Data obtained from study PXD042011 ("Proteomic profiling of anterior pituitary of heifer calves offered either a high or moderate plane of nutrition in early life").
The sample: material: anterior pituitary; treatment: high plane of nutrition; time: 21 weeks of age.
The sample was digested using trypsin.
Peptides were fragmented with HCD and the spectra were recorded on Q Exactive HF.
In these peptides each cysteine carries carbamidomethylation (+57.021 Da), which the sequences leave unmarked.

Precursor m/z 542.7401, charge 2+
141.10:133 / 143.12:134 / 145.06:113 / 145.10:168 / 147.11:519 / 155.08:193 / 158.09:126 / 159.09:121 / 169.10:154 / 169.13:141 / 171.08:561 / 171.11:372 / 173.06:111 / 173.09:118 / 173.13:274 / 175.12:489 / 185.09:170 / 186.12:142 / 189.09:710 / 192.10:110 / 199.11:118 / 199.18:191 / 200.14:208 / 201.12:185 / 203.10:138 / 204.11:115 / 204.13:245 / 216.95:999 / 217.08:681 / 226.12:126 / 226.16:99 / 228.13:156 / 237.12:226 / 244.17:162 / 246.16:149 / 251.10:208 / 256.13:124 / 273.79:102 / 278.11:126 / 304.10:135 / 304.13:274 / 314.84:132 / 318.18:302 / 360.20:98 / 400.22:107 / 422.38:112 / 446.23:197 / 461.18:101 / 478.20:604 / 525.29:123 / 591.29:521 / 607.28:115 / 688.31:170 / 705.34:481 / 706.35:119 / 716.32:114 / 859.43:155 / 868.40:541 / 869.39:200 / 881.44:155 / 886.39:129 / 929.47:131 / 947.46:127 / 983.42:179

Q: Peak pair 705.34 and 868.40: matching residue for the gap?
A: The gap amounts to 163.06; the matching residue is tyrosine (Y) at residue mass 163.06.

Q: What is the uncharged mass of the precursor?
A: Using (m/z − 1.00728) × 2, the mass is 1083.466 Da.

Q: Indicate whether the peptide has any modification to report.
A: Negative.

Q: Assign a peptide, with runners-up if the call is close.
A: TDYNLCNGK (confidence 0.99)

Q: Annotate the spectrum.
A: 147.11 = y1; 186.12 = y2-H2O; 189.09 = a2; 204.13 = y2; 217.08 = b2; 318.18 = y3; 461.18 = y4-NH3; 478.20 = y4; 591.29 = y5; 607.28 = b5; 688.31 = y6-NH3; 705.34 = y6; 868.40 = y7; 983.42 = y8

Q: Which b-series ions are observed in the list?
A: b2 and b5.

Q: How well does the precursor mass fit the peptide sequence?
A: Calculated m/z 542.7400 implies an error of +0.1 ppm.

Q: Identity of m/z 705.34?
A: m/z 705.34 is identified as y6, representing the last 6 residues (NLCNGK), charge 1+.

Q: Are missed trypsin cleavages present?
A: No site was missed.